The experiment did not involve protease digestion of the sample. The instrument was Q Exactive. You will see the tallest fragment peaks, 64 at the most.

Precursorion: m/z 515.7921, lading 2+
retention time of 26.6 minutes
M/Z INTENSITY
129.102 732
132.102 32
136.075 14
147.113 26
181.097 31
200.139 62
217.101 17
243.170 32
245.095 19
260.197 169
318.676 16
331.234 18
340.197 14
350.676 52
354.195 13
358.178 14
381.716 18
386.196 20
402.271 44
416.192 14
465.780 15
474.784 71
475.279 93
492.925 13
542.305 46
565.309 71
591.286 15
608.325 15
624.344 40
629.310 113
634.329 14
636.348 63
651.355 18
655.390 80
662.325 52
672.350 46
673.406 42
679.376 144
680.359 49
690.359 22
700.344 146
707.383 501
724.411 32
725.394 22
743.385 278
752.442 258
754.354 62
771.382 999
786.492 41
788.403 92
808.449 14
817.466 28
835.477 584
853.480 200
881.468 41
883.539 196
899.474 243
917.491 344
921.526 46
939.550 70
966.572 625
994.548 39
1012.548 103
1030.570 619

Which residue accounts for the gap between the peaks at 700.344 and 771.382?
A difference of 71.038 is observed; it matches alanine (A), residue mass 71.037.

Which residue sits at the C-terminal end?
L/I = leucine or isoleucine.

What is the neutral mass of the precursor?
That works out to 1029.570 Da: (m/z − 1.00728) × 2.

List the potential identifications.
M(+15.99)PLRDAAKL (99%)

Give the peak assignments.
y1 132.102
b2-CH4SO 181.097
a2 217.101
y2-NH3 243.170
b2 245.095
y2 260.197
y3 331.234
b6²⁺ 350.676
b3 358.178
b7²⁺ 386.196
y4 402.271
b5-CH4SO 565.309
int. PLRDAA 624.344
b5 629.310
b6-CH4SO 636.348
y6-H2O 655.390
a6 672.350
y6 673.406
b6 700.344
b7-CH4SO 707.383
a7 743.385
b7-NH3 754.354
b7 771.382
y7 786.492
b8-CH4SO 835.477
b8-H2O 881.468
y8 883.539
b8 899.474
precursor 1030.570

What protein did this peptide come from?
Zinc transporter ZIP3 (SLC39A3, Q9BRY0), residues 224 to 232.